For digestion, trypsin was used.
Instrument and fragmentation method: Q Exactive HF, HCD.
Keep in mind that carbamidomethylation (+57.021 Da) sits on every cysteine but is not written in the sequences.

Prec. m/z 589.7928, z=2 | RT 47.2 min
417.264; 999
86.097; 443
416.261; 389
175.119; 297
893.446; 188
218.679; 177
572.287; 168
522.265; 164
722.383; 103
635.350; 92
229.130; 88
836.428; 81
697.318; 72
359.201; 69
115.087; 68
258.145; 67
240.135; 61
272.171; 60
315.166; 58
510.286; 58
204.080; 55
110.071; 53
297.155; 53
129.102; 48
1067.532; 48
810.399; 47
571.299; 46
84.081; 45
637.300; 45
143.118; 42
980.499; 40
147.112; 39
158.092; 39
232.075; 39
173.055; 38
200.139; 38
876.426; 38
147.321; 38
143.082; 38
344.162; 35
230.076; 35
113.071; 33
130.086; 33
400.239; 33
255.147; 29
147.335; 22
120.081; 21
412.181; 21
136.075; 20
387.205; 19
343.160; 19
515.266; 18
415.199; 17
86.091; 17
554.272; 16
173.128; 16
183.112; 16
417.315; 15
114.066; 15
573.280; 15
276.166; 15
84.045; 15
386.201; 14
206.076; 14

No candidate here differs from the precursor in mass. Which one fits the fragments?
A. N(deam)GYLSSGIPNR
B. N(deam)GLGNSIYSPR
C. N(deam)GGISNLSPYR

Answer: B (N(deam)GLGNSIYSPR). b and y ions matched to peaks: 2 for A, 10 for B and 7 for C.

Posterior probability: 98%
Peaks accounted for:
86.097 → imm(L/I)
175.119 → y1
893.446 → y8
522.265 → y4
722.383 → y6
635.350 → y5
836.428 → y7
359.201 → y3
258.145 → a3
272.171 → y2
315.166 → a4
158.092 → y1-NH3
173.055 → b2
876.426 → y8-NH3
255.147 → y2-NH3
136.075 → imm(Y)
343.160 → b4